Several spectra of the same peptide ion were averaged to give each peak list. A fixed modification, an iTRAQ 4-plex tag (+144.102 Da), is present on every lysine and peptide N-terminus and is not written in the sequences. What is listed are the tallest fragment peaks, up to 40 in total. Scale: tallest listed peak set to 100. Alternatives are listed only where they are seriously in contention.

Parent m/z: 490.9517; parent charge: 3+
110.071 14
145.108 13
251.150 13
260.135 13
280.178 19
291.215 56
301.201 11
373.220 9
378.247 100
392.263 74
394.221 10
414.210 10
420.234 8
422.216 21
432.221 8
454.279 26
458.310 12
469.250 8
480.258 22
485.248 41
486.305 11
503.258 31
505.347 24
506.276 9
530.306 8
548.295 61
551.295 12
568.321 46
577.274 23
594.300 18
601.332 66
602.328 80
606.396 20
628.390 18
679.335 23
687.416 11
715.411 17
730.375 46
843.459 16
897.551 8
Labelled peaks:
- 291.215: y1
- 378.247: y2
- 628.390: y4
- 260.135: b1
- 373.220: b2
- 486.305: b3
- 601.332: b4
- 730.375: b5
- 843.459: b6
- 458.310: a3
- 110.071: imm. H
- 145.108: cleaved tag
Best candidate: DILDELHLSK, 99%
Formula: C60[13C]6H111N15[15N]2O20
Monoisotopic mass: 1469.8333 Da

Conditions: Organism: Plasmodium falciparum. Fragmentation used: HCD.